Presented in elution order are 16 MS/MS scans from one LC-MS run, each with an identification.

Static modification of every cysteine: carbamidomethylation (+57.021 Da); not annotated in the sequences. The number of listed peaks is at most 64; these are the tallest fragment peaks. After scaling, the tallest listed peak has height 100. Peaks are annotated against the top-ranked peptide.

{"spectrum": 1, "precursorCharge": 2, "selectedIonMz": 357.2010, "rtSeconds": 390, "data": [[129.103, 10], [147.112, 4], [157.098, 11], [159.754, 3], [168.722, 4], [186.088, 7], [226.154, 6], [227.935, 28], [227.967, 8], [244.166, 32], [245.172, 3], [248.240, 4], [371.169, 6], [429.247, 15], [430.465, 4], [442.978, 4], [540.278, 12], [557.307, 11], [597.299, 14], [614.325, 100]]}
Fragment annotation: 147.11 -> y1 +K; 244.17 -> y2 +P; 429.25 -> y4 +AN; 557.31 -> y5 +Q; 614.33 -> y6 +G; 157.10 -> b2 +VG; 226.15 -> y2-H2O; 540.28 -> y5-NH3; 597.30 -> y6-NH3; 129.10 -> a2; 186.09 -> int. GQ; 371.17 -> int. GQAN
Peptide call: VGQANPK - confident, 99%
Matched intensity: 79%
Protein match: Carbonic anhydrase (Ca1, A0AAX6ST34)
Position in protein: 165-171
Order not shown by the fragments: A4-N5

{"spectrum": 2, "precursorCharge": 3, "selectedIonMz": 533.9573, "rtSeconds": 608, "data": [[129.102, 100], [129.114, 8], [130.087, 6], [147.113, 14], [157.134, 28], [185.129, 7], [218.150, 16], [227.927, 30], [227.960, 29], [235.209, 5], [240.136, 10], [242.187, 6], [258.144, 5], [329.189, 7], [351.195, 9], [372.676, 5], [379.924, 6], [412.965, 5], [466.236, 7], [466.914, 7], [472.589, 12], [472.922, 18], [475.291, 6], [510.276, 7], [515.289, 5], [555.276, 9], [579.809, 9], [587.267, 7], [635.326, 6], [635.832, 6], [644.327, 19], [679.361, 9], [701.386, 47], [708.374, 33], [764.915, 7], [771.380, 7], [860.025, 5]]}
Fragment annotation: 147.11 -> y1 +K; 218.15 -> y2 +A; 475.29 -> y4 +KE; 701.39 -> y6 +PE; 351.20 -> y6 2+; 515.29 -> y9 2+ +AEK; 579.81 -> y10 2+ +E; 644.33 -> y11 2+ +E; 708.37 -> y12 2+ +K; 472.59 -> y12 3+; 764.92 -> y13 2+ +L; 185.13 -> b2 +AL; 129.10 -> y1-H2O; 130.09 -> y1-NH3; 635.33 -> y11-H2O 2+; 157.13 -> a2; 240.14 -> int. KE-H2O; 242.19 -> int. LK; 258.14 -> int. KE; 555.28 -> int. PEKEA; 472.92 -> y12 3+ isotope; 635.83 -> y11-H2O 2+ isotope
Peptide call: ALKEEAEKPEKEAK - confident, 99%
Matched intensity: 73%
Order not shown by the fragments: A6-K8, P9-E10, K11-E12

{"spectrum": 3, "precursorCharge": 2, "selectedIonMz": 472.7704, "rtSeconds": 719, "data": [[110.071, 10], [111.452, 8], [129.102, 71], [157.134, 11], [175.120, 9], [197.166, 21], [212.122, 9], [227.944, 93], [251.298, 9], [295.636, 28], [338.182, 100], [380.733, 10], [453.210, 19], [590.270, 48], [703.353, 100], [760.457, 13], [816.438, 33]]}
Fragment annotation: 175.12 -> y1 +R; 338.18 -> y2 +Y; 453.21 -> y3 +D; 590.27 -> y4 +H; 295.64 -> y4 2+; 703.35 -> y5 +I; 816.44 -> y6 +I; 110.07 -> imm H
Peptide call: KIIHDYR - confident, 99%
Matched intensity: 59%
Protein match: Sidoreflexin (Sfxn1, G5BPY0)
Position in protein: 49-55
Order not shown by the fragments: none

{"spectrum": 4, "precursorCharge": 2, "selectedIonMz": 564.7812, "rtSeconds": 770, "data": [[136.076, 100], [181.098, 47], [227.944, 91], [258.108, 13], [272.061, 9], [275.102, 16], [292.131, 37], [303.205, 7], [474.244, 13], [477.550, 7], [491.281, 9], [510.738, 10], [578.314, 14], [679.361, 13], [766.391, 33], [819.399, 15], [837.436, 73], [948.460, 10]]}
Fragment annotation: 303.21 -> y3 +VGK; 491.28 -> y5 +ST; 578.31 -> y6 +S; 679.36 -> y7 +T; 766.39 -> y8 +S; 837.44 -> y9 +A; 292.13 -> b2 +YQ; 948.46 -> y10-NH3; 474.24 -> y10-H2O 2+; 275.10 -> b2-NH3; 136.08 -> imm Y
Peptide call: YQASTSSTVGK - confident, 99%
Matched intensity: 63%
Order not shown by the fragments: Y1-Q2, S7-T8, V9-K11

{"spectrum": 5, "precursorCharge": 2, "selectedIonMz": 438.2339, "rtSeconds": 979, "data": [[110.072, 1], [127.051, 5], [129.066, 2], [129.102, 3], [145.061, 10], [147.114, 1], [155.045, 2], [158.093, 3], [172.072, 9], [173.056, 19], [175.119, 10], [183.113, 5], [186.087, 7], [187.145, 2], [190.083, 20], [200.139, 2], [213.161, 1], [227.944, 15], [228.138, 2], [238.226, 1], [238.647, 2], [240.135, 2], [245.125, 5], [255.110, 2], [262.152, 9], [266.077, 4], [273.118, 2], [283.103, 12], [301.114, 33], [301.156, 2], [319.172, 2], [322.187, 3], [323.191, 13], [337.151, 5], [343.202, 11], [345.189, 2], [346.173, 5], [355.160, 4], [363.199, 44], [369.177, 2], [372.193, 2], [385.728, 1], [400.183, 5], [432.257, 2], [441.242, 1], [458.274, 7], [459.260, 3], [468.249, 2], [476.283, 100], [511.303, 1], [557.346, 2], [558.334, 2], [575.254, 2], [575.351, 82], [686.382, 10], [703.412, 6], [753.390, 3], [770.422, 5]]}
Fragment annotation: 175.12 -> y1 +R; 262.15 -> y2 +S; 363.20 -> y3 +T; 476.28 -> y4 +L; 238.65 -> y4 2+; 575.35 -> y5 +V; 703.41 -> y6 +Q; 173.06 -> b2 +DG; 301.11 -> b3 +Q; 400.18 -> b4 +V; 158.09 -> y1-NH3; 245.13 -> y2-NH3; 345.19 -> y3-H2O; 346.17 -> y3-NH3; 458.27 -> y4-H2O; 459.26 -> y4-NH3; 557.35 -> y5-H2O; 686.38 -> y6-NH3; 343.20 -> y6-H2O 2+; 155.05 -> b2-H2O; 283.10 -> b3-H2O; 145.06 -> a2; 273.12 -> a3; 186.09 -> int. GQ; 213.16 -> int. VL
Peptide call: DGQVLTSR - confident, 99%
Matched intensity: 75%
Protein match: Parkinson disease protein 7 homolog (Park7, G5C551)
Position in protein: 149-156
Order not shown by the fragments: D1-G2

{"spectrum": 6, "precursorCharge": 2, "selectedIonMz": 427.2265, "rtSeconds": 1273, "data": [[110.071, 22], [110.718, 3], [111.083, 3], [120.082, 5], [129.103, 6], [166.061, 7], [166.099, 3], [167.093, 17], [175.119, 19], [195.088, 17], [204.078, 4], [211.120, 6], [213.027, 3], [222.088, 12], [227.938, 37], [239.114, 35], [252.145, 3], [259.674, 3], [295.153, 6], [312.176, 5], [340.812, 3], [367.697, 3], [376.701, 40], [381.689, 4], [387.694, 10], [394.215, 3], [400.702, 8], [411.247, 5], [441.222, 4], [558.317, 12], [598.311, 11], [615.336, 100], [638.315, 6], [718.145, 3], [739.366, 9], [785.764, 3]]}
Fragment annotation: 175.12 -> y1 +R; 312.18 -> y2 +H; 411.25 -> y3 +V; 615.34 -> y5 +FG; 376.70 -> y6 2+ +H; 239.11 -> b2 +TH; 295.15 -> y2-NH3; 598.31 -> y5-NH3; 211.12 -> a2; 441.22 -> int. HFGV; 110.07 -> imm H; 120.08 -> imm F
Peptide call: THFGVHR - fairly confident, 95%
Matched intensity: 58%
Order not shown by the fragments: F3-G4

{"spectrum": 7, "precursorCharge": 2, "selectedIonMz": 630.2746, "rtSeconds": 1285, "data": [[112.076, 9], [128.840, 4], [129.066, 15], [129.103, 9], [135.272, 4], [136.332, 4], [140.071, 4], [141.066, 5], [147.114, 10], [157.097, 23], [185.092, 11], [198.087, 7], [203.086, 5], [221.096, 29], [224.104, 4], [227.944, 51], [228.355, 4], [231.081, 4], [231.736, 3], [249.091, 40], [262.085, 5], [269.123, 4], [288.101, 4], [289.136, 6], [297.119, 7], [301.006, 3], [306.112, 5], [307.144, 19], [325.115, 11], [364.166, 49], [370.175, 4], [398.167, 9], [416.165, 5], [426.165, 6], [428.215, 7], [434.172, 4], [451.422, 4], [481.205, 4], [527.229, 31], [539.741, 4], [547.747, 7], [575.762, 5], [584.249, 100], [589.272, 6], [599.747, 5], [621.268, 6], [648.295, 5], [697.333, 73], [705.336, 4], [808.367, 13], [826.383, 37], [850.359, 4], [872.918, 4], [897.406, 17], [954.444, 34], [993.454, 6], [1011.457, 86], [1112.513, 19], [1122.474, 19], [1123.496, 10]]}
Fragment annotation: 147.11 -> y1 +K; 307.14 -> y2 +C; 364.17 -> y3 +G; 527.23 -> y4 +Y; 584.25 -> y5 +G; 697.33 -> y6 +L; 826.38 -> y7 +E; 897.41 -> y8 +A; 954.44 -> y9 +G; 1011.46 -> y10 +G; 1112.51 -> y11 +T; 249.09 -> b2 +M(ox)T; 306.11 -> b3 +G; 434.17 -> b5 +GA; 129.10 -> y1-H2O; 808.37 -> y7-H2O; 993.45 -> y10-H2O; 547.75 -> y11-H2O 2+; 185.09 -> b2-CH4SO; 231.08 -> b2-H2O; 288.10 -> b3-H2O; 370.18 -> b5-CH4SO; 416.17 -> b5-H2O; 221.10 -> a2; 621.27 -> precursor-H2O 2+; 129.07 -> int. GA
Peptide call: M(ox)TGGAELGYGCK - confident, 99%
Matched intensity: 71%
Protein match: Dehydrogenase/reductase SDR family member 4 (HSD17B14, G5BAH2)
Position in protein: 245-256
Order not shown by the fragments: none

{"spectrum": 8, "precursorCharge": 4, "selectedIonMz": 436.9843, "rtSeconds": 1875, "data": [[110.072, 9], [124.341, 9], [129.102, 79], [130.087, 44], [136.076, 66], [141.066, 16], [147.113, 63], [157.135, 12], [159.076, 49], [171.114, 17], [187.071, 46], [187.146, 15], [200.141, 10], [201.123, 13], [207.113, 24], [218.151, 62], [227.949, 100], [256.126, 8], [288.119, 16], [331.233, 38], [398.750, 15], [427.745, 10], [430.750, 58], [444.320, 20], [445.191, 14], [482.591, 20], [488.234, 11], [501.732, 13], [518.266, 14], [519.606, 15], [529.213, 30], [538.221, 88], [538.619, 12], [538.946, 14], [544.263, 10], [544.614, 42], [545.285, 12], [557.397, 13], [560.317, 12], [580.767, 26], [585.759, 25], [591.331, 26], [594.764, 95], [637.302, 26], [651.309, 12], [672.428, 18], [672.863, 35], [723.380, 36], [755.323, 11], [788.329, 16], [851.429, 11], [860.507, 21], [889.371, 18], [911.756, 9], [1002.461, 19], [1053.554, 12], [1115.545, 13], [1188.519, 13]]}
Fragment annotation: 147.11 -> y1 +K; 218.15 -> y2 +A; 331.23 -> y3 +I; 444.32 -> y4 +I; 557.40 -> y5 +I; 672.43 -> y6 +D; 1053.55 -> y9 +DHE; 591.33 -> y10 2+ +K; 672.86 -> y11 2+ +Y; 723.38 -> y12 2+ +T; 482.59 -> y12 3+; 544.61 -> y14 3+ +GE; 171.11 -> b2 +LG; 1188.52 -> b10; 594.76 -> b10 2+; 651.31 -> b11 2+ +I; 129.10 -> y1-H2O; 130.09 -> y1-NH3; 200.14 -> y2-H2O; 201.12 -> y2-NH3; 585.76 -> b10-H2O 2+; 159.08 -> int. GE-CO; 187.07 -> int. GE; 288.12 -> int. GET; 110.07 -> imm H; 136.08 -> imm Y
Peptide call: LGETYKDHEDIIIAK - confident, 99%
Matched intensity: 56%
Protein match: Protein disulfide-isomerase (P4HB, G5BJ77)
Position in protein: 412-426
Order not shown by the fragments: D7-E9

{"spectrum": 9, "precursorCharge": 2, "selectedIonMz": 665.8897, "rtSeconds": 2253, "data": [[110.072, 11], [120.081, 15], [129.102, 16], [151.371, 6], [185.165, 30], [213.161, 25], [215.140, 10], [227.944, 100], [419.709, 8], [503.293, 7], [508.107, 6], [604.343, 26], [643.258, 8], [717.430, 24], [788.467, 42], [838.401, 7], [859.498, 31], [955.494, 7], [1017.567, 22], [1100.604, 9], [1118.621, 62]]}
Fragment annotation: 503.29 -> y4; 604.34 -> y5 +T; 717.43 -> y6 +L; 788.47 -> y7 +A; 859.50 -> y8 +A; 1017.57 -> y10 +GT; 1118.62 -> y11 +T; 213.16 -> b2 +VL; 1100.60 -> y11-H2O; 185.17 -> a2; 215.14 -> int. LT
Peptide call: VLTGTAALTIQSR - confident, 99%
Matched intensity: 61%
Protein match: Leukotriene A(4) hydrolase (LTA4H, G5C0S8)
Position in protein: 34-46
Order not shown by the fragments: V1-L2, G4-T5, I10-R13

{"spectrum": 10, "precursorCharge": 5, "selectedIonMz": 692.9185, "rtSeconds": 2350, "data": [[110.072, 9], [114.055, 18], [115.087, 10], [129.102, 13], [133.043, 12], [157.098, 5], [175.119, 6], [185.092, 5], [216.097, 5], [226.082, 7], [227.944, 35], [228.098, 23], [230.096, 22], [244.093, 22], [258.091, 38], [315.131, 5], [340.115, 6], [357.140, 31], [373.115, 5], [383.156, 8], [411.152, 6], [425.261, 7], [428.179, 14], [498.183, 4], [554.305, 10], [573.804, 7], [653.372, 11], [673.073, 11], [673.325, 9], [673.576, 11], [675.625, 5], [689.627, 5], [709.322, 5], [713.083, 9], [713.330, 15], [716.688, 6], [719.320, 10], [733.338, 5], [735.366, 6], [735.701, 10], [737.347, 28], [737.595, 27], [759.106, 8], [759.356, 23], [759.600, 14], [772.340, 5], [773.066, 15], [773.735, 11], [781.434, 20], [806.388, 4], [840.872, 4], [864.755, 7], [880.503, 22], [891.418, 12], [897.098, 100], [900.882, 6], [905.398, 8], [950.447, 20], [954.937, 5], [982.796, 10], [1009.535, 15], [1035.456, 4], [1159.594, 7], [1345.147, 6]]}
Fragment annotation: 175.12 -> y1 +R; 425.26 -> y3 +HI; 554.31 -> y4 +E; 653.37 -> y5 +V; 781.43 -> y6 +Q; 880.50 -> y7 +V; 1009.54 -> y8 +E; 573.80 -> y9 2+ +H; 806.39 -> y14 2+; 735.37 -> y19 3+; 773.07 -> y20 3+ +I; 864.76 -> y22 3+ +CD; 1345.15 -> y23 2+ +P; 897.10 -> y23 3+; 950.45 -> y24 3+ +C; 982.80 -> y25 3+ +P; 114.06 -> b1 +(ac)-A; 228.10 -> b2 +N; 357.14 -> b3 +E; 428.18 -> b4 +A; 1035.46 -> b18 2+; 772.34 -> b21 3+ +GMG; 340.12 -> b3-NH3; 411.15 -> b4-NH3; 498.18 -> b5-NH3; 157.10 -> int. SP-CO; 185.09 -> int. SP; 216.10 -> int. NE-CO; 226.08 -> int. NE-H2O; 230.10 -> int. PC-CO; 244.09 -> int. NE; 258.09 -> int. PC; 315.13 -> int. NEA; 110.07 -> imm H; 133.04 -> imm C(cam); 735.70 -> y19 3+ isotope
Peptide call: (ac)-ANEASPCPCDIGHRLEYGGMGHEVQVEHIR - confident, 99%
Matched intensity: 62%
Protein match: Carboxymethylenebutenolidase homolog (Cmbl, G5B709)
Position in protein: 2-31
Order not shown by the fragments: C9-D10, G12-E16, Y17-G18, G19-G21, H28-I29

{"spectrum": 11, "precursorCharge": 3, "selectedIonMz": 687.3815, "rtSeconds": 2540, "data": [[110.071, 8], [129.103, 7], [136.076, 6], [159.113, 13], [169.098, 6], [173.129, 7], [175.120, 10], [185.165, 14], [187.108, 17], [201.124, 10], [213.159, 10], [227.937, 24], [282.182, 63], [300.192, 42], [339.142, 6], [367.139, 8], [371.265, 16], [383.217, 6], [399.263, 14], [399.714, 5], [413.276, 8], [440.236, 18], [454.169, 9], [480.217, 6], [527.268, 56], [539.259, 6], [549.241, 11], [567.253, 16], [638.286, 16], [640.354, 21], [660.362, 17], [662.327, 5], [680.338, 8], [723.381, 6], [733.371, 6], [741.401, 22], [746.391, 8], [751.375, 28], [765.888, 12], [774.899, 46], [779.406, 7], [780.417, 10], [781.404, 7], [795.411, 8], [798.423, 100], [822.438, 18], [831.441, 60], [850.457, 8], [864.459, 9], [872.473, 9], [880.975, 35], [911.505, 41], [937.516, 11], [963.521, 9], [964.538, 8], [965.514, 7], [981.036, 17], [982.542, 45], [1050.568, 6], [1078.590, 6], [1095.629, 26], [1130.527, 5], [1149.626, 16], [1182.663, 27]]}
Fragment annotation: 175.12 -> y1 +R; 383.22 -> y3 +HA; 440.24 -> y4 +G; 527.27 -> y5 +S; 640.35 -> y6 +I; 798.42 -> y8 +GT; 399.71 -> y8 2+; 911.51 -> y9 +I; 982.54 -> y10 +A; 1095.63 -> y11 +L; 1182.66 -> y12 +S; 746.39 -> y15 2+ +GDH; 774.90 -> y16 2+ +G; 831.44 -> y17 2+ +L; 880.98 -> y18 2+ +V; 937.52 -> y19 2+ +L; 981.04 -> y20 2+ +S; 187.11 -> b2 +VS; 300.19 -> b3 +L; 399.26 -> b4 +V; 965.51 -> b10; 1078.59 -> b11 +L; 1149.63 -> b12 +A; 660.36 -> b14 2+ +IG; 723.38 -> y7-H2O; 780.42 -> y8-H2O; 781.40 -> y8-NH3; 964.54 -> y10-H2O; 765.89 -> y16-H2O 2+; 822.44 -> y17-H2O 2+; 872.47 -> y18-NH3 2+; 169.10 -> b2-H2O; 282.18 -> b3-H2O; 159.11 -> a2; 371.27 -> a4; 173.13 -> int. SL-CO; 185.17 -> int. LV-CO; 201.12 -> int. SL; 213.16 -> int. LV; 367.14 -> int. GGDH; 413.28 -> int. SLVL; 110.07 -> imm H
Peptide call: VSLVLGGDHSLAIGTISGHAR - confident, 99%
Matched intensity: 80%
Order not shown by the fragments: G7-H9, H19-A20

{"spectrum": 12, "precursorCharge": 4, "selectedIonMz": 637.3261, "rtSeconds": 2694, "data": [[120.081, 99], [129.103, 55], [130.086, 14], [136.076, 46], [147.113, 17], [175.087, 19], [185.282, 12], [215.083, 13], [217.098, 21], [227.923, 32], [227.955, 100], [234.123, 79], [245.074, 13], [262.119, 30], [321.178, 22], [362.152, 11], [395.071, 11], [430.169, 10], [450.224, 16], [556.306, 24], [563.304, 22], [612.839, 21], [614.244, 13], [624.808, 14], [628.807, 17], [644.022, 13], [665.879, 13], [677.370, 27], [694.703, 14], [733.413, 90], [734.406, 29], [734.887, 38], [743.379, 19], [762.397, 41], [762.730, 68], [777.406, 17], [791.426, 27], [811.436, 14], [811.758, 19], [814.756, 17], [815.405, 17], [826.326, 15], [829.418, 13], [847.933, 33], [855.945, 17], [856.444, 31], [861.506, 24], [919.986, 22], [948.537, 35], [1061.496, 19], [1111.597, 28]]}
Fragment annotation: 147.11 -> y1 +K; 321.18 -> y3 +SS; 450.22 -> y4 +E; 563.30 -> y5 +I; 733.41 -> y7 +GI; 861.51 -> y8 +K; 948.54 -> y9 +S; 1111.60 -> y10 +Y; 556.31 -> y10 2+; 612.84 -> y11 2+ +L; 677.37 -> y12 2+ +E; 734.89 -> y13 2+ +D; 791.43 -> y14 2+ +I; 855.95 -> y15 2+ +E; 919.99 -> y16 2+ +K; 743.38 -> y19 3+ +FNQ; 762.40 -> y20 3+ +G; 262.12 -> b2 +NF; 129.10 -> y1-H2O; 130.09 -> y1-NH3; 217.10 -> y4-NH3 2+; 1061.50 -> b9-NH3; 234.12 -> a2; 120.08 -> imm F; 136.08 -> imm Y; 762.73 -> y20 3+ isotope; 856.44 -> y15 2+ isotope
Peptide call: NFGFNQKEIDELYSKGIIESSK - confident, 99%
Matched intensity: 67%
Protein match: Alpha-methylacyl-CoA racemase (AMACR, G5BQ98)
Position in protein: 356-377
Order not shown by the fragments: N1-F2, F4-Q6, G16-I17

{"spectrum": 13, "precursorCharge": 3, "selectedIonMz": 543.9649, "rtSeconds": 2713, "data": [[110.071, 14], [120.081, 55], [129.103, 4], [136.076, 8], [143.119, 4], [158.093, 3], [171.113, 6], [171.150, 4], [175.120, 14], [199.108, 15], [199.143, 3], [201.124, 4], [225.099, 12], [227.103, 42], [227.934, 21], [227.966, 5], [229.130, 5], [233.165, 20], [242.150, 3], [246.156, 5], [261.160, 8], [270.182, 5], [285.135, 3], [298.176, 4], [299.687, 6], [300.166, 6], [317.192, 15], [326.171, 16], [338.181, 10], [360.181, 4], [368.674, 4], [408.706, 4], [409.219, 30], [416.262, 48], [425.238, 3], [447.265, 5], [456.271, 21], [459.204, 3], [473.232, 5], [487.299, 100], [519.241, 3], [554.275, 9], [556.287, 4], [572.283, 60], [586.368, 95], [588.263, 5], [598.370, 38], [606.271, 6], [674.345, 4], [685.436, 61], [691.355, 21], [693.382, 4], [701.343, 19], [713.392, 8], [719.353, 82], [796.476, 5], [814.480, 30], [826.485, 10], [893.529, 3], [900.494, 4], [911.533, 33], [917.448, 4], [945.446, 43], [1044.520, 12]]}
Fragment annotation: 175.12 -> y1 +R; 246.16 -> y2 +A; 317.19 -> y3 +A; 416.26 -> y4 +V; 487.30 -> y5 +A; 586.37 -> y6 +V; 685.44 -> y7 +V; 814.48 -> y8 +E; 911.53 -> y9 +P; 456.27 -> y9 2+; 225.10 -> b2 +HS; 338.18 -> b3 +I; 409.22 -> b4 +A; 572.28 -> b5 +Y; 719.35 -> b6 +F; 360.18 -> b6 2+; 408.71 -> b7 2+ +P; 945.45 -> b8 +E; 473.23 -> b8 2+; 1044.52 -> b9 +V; 158.09 -> y1-NH3; 229.13 -> y2-NH3; 300.17 -> y3-NH3; 796.48 -> y8-H2O; 893.53 -> y9-H2O; 447.27 -> y9-H2O 2+; 554.28 -> b5-H2O; 701.34 -> b6-H2O; 691.36 -> a6; 917.45 -> a8; 143.12 -> int. VA-CO; 171.11 -> int. VA; 171.15 -> int. VV-CO; 199.11 -> int. PE-CO; 199.14 -> int. VV; 201.12 -> int. SI; 227.10 -> int. PE; 242.15 -> int. AVA; 270.18 -> int. VVA; 326.17 -> int. PEV; 425.24 -> int. PEVV; 110.07 -> imm H; 120.08 -> imm F; 136.08 -> imm Y
Peptide call: HSIAYFPEVVAVAAR - confident, 99%
Matched intensity: 85%
Protein match: Isochorismatase domain-containing protein 2 isoform X1 (Isoc2, G5BVZ0)
Position in protein: 29-43
Order not shown by the fragments: H1-S2

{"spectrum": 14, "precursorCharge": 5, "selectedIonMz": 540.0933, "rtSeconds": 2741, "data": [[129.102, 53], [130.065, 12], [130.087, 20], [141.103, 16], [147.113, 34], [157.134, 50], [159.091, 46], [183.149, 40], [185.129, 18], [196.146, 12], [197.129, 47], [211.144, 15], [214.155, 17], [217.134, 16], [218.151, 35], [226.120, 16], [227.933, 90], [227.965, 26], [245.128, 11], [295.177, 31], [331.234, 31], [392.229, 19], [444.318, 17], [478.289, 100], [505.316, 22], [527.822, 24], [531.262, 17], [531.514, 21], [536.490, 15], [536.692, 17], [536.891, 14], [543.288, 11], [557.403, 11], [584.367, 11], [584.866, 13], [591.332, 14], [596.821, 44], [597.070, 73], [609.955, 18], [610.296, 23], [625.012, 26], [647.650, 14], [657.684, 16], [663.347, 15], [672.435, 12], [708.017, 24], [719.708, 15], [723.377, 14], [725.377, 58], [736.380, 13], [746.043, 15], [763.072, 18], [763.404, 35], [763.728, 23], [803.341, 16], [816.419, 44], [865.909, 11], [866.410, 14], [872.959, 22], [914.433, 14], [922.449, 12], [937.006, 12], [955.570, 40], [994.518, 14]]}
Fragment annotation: 147.11 -> y1 +K; 218.15 -> y2 +A; 331.23 -> y3 +I; 444.32 -> y4 +I; 557.40 -> y5 +I; 672.44 -> y6 +D; 591.33 -> y10 2+; 723.38 -> y12 2+ +TY; 816.42 -> y14 2+ +GE; 872.96 -> y15 2+ +L; 937.01 -> y16 2+ +K; 625.01 -> y16 3+; 994.52 -> y17 2+ +D; 663.35 -> y17 3+; 725.38 -> y18 3+ +W; 763.07 -> y19 3+ +I; 129.10 -> y1-H2O; 130.09 -> y1-NH3; 295.18 -> b3-H2O; 392.23 -> b4-H2O; 505.32 -> b5-H2O; 214.16 -> a2; 536.49 -> precursor-H2O 5+; 536.69 -> precursor-NH3 5+; 159.09 -> imm W; 536.89 -> precursor-NH3 5+ isotope; 763.40 -> y19 3+ isotope
Peptide call: QLAPIWDKLGETYKDHEDIIIAK - confident, 99%
Matched intensity: 41%
Protein match: Protein disulfide-isomerase (P4HB, G5BJ77)
Position in protein: 404-426
Order not shown by the fragments: Q1-P4, G10-E11, T12-Y13, K14-E17

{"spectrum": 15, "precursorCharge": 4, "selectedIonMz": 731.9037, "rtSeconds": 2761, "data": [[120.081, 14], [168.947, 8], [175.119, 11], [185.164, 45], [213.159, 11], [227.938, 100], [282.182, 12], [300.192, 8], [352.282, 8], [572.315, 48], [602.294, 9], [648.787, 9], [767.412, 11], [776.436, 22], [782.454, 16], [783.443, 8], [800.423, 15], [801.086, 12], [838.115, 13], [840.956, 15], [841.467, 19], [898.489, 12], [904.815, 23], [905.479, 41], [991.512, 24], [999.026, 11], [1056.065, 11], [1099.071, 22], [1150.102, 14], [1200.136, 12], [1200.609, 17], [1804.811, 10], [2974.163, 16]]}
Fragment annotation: 175.12 -> y1 +R; 572.32 -> y5; 782.45 -> y7 +PL; 776.44 -> y13 2+; 840.96 -> y14 2+ +E; 898.49 -> y15 2+ +D; 991.51 -> y17 2+ +DA; 1099.07 -> y19 2+ +SK; 1200.14 -> y21 2+ +TT; 800.42 -> y21 3+; 838.12 -> y22 3+ +L; 904.82 -> y24 3+ +SL; 213.16 -> b2 +LV; 300.19 -> b3 +S; 282.18 -> b3-H2O; 185.16 -> a2; 120.08 -> imm F
Peptide call: LVSLLTTSKDADEPQRLQFPLPTAQR - fairly confident, 90%
Matched intensity: 52%
Order not shown by the fragments: L1-V2, S8-K9, D10-A11, P14-F19, P20-L21, P22-Q25

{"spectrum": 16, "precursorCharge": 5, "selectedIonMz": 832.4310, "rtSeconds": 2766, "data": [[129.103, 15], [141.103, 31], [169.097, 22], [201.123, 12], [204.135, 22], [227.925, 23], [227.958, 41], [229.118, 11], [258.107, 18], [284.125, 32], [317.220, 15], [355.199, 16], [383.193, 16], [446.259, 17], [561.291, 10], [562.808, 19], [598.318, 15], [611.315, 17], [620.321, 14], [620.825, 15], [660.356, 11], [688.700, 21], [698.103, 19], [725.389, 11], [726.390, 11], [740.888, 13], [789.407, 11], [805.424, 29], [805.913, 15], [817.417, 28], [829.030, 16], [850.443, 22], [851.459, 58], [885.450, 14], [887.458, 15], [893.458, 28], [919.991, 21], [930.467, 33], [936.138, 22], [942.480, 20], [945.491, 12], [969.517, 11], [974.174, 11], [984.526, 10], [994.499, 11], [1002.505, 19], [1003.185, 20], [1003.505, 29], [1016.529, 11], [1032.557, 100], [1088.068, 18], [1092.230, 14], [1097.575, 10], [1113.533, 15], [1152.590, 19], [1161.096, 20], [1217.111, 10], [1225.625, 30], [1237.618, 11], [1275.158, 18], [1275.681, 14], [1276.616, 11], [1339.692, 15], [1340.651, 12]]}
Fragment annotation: 204.14 -> y2 +GK; 317.22 -> y3 +L; 446.26 -> y4 +E; 561.29 -> y5 +D; 660.36 -> y6 +V; 789.41 -> y7 +E; 945.49 -> y9 +GV; 1002.51 -> y10 +G; 851.46 -> y16 2+; 919.99 -> y17 2+ +H; 1032.56 -> y19 2+ +PQ; 688.70 -> y19 3+; 1161.10 -> y21 2+ +EQ; 1225.63 -> y22 2+ +E; 817.42 -> y22 3+; 1275.16 -> y23 2+ +V; 850.44 -> y23 3+; 1339.69 -> y24 2+ +E; 893.46 -> y24 3+; 936.14 -> y25 3+ +Q; 169.10 -> b2 +PA; 284.13 -> b3 +D; 383.19 -> b4 +V; 598.32 -> b6 +SK; 885.45 -> b8 +WT; 942.48 -> b9 +G; 1152.59 -> b11 +PL; 620.32 -> b12 2+ +S; 740.89 -> b14 2+ +LQ; 805.42 -> b15 2+ +E; 129.10 -> y1-H2O; 1088.07 -> y20-NH3 2+; 1217.11 -> y22-NH3 2+; 611.32 -> b12-H2O 2+; 141.10 -> a2; 355.20 -> a4; 829.03 -> precursor-NH3 5+; 201.12 -> int. LS; 229.12 -> int. EV; 258.11 -> int. QE; 620.83 -> b12 2+ isotope
Peptide call: PADVSKWTGPLSLQEVEEQPQHPLRVAYGGVEVDELGK - confident, 99%
Matched intensity: 70%
Order not shown by the fragments: P1-A2, S5-K6, W7-T8, P10-L11, E18-Q19, P20-Q21, P23-Y28, G30-V31, G37-K38

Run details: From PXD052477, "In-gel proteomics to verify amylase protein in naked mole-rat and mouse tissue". The study covers Mus musculus and Heterocephalus glaber. Experimental condition: extract: in-gel tryptic digest. Digestion of the proteins employed trypsin. The spectra come from Orbitrap Exploris 480, and fragmentation was by HCD.